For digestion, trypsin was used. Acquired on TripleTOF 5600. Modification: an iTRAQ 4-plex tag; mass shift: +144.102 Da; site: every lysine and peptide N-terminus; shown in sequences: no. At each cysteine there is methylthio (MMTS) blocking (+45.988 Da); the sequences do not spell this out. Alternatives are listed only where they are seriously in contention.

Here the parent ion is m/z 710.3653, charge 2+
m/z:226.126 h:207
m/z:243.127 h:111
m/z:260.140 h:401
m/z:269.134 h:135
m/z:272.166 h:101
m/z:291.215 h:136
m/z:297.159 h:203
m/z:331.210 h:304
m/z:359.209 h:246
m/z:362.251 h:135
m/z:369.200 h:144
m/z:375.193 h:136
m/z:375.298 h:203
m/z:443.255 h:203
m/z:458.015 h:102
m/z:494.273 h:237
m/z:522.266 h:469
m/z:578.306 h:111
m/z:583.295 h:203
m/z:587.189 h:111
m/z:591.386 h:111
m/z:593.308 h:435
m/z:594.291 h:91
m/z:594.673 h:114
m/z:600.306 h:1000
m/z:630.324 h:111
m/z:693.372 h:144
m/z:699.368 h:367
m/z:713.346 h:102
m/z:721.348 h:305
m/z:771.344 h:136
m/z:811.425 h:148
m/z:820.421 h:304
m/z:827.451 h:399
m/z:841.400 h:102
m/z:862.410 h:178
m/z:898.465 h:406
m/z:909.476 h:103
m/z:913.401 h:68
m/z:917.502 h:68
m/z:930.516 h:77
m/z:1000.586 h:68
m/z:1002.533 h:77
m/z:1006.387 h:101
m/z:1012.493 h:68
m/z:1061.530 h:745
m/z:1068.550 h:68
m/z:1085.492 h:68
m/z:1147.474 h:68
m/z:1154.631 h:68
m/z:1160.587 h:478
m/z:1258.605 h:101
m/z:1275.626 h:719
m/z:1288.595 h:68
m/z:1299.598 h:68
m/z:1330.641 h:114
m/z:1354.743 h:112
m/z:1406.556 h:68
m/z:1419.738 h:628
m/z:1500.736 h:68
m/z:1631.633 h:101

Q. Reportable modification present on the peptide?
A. Negative.

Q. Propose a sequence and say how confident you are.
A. {"DVYAQVPGAAER": "99%"}

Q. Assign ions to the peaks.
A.
- 600.306: y6
- 1061.530: y10
- 1160.587: y11
- 522.266: b3
- 593.308: b4
- 898.465: y9
- 260.140: b1
- 827.451: y8
- 699.368: y7
- 721.348: b5
- 331.210: a2
- 820.421: b6
- 359.209: b2
- 494.273: a3
- 375.193: y3
- 917.502: b7

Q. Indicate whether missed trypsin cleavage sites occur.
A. No.

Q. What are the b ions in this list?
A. b1, b2, b3, b4, b5, b6 and b7.

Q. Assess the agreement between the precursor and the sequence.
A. That is an error of -8.1 ppm, since the calculated m/z is 710.3711.